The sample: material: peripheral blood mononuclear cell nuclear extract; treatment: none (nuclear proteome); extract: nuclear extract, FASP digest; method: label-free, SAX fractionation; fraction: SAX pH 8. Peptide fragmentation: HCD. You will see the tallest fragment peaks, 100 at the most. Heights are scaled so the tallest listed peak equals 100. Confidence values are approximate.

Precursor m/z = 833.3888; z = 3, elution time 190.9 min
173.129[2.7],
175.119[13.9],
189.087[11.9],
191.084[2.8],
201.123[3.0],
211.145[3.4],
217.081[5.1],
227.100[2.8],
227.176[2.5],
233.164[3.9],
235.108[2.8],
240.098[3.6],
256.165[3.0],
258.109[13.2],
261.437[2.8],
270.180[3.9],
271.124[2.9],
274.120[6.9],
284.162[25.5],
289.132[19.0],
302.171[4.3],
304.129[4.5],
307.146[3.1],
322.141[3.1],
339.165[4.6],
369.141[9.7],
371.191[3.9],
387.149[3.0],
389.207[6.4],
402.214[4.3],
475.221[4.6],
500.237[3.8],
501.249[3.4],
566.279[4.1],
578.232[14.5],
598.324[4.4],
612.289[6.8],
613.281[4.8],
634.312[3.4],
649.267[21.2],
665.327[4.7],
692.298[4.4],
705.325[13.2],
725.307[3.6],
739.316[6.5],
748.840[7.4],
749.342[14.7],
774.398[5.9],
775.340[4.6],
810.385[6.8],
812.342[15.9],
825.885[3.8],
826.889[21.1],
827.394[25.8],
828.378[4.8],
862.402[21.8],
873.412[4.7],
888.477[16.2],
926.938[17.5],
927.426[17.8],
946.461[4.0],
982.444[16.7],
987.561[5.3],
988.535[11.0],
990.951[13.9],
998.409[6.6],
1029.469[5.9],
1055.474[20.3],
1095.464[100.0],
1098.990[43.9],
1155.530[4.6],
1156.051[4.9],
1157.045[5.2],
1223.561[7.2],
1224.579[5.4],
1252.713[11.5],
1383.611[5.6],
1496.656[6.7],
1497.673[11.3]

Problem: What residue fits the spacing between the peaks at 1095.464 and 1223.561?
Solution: The match is lysine (K): gap 128.097, residue mass 128.095.

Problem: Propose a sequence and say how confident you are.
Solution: STISEQEAGVLC(cam)KPWYAGAC(cam)DR (99%)

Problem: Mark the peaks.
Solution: 173.129 is int(IS-CO), 175.119 is y1, 189.087 is b2, 201.123 is int(IS), 217.081 is y3-NH3++, 235.108 is int(YA), 240.098 is int(EQ-H2O), 258.109 is int(EQ), 270.180 is int(GVL), 274.120 is int(LC(cam)), 284.162 is b3-H2O, 289.132 is int(C(cam)K), 302.171 is b3, 369.141 is int(EQE-H2O), 371.191 is b4-H2O, 387.149 is int(EQE), 389.207 is b4, 402.214 is int(LC(cam)K), 500.237 is b5-H2O, 578.232 is y5, 612.289 is y10++, 649.267 is y6, 692.298 is y11++, 748.840 is y12++, 775.340 is b7, 812.342 is y7, 826.889 is y14++, 827.394 is prec-H2O+++, 828.378 is b8-H2O, 862.402 is y15++, 926.938 is y16++, 982.444 is y17-NH3++, 990.951 is y17++, 998.409 is y8, 1055.474 is y18++, 1095.464 is y9, 1098.990 is y19++, 1155.530 is y20++, 1223.561 is y10, 1383.611 is y11, 1496.656 is y12

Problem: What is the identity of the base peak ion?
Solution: The peak at m/z 1095.464 is assigned to y9, which represents the last 9 residues (PWYAGACDR), charge 1+.